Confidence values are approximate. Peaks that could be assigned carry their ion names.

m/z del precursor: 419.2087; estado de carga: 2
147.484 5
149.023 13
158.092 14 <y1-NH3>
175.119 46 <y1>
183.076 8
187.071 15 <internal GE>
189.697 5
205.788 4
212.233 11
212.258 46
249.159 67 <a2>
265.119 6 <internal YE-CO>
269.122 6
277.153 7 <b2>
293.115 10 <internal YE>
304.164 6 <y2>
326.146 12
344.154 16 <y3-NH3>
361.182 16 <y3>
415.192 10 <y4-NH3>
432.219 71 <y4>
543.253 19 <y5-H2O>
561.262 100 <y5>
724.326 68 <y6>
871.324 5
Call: LYEAGER [0.99]
Precursor error: +0.0 ppm; Explained intensity: 80%; Protein match: Annexin A1 (ANXA1, P04083); Order taken from the database: none

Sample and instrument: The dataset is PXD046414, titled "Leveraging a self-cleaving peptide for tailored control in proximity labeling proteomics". The sample under study is from Homo sapiens. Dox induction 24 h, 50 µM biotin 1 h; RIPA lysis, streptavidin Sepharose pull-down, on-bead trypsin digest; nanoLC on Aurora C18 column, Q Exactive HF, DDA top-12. Sample details: material: cells; extract: streptavidin pull-down of biotinylated proteins. The digestion used trypsin. Data were collected on Q Exactive HF. Where isotope peaks gave a fragment's charge, it was converted to its singly charged m/z.